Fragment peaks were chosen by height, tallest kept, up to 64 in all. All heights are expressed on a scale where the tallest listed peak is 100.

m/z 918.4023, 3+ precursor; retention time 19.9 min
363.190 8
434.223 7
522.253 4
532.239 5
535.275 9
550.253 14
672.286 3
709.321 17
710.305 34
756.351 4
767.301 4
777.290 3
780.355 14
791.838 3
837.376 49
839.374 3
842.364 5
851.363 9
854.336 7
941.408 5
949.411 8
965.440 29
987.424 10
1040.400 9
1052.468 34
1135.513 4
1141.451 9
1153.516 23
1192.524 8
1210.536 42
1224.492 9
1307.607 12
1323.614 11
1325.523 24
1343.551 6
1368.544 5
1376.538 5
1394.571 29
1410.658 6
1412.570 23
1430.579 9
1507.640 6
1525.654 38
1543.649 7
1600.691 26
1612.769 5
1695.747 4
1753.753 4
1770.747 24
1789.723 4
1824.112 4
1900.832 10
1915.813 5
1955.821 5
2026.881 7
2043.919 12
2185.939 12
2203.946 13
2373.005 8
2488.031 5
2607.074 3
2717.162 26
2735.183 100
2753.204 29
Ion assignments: 363.190 is y3, 434.223 is y4, 535.275 is y5, 709.321 is y6, 780.355 is y7, 837.376 is y8, 965.440 is y9, 1052.468 is y10, 1153.516 is y11, 1210.536 is y12, 1323.614 is y13, 1410.658 is y14, 756.351 is y15²⁺, 1612.769 is y16, 2043.919 is y21, 2203.946 is y22, 550.253 is b5, 767.301 is b7, 854.336 is b8, 1040.400 is b10, 1141.451 is b11, 1343.551 is b13, 1430.579 is b14, 1543.649 is b15, 1600.691 is b16, 2607.074 is b26, 1135.513 is y11-H2O, 1192.524 is y12-H2O, 2185.939 is y22-H2O, 532.239 is b5-H2O, 1224.492 is b12-H2O, 1325.523 is b13-H2O, 1412.570 is b14-H2O, 1525.654 is b15-H2O, 1770.747 is b18-H2O, 1955.821 is b20-H2O, 2026.881 is b21-H2O, 2373.005 is b24-H2O, 2488.031 is b25-H2O, 522.253 is a5, 2753.204 is precursor
Candidate peptides:
  YTDGIC(cam)GSGETTTSLGTSQGAC(pam)TADTK 90%
Molecular formula: C109H177N31O48S2
Theoretical neutral mass: 2752.1804 Da
Error: +1.7 ppm
Explained intensity: 66%
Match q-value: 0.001
Measured neutral mass: 2752.185 Da

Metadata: The sample comes from Phytophthora nicotianae. The sample: material: zoospore cell body membrane fraction; time: zoospore stage; medium: V8 liquid medium, then 2% water agar for 7 days, zoospores released in water; extract: membrane-enriched (Mem-PER), SDS-PAGE gel band in-gel tryptic digest. Protease for the digest: trypsin. Instrument used: timsTOF Pro.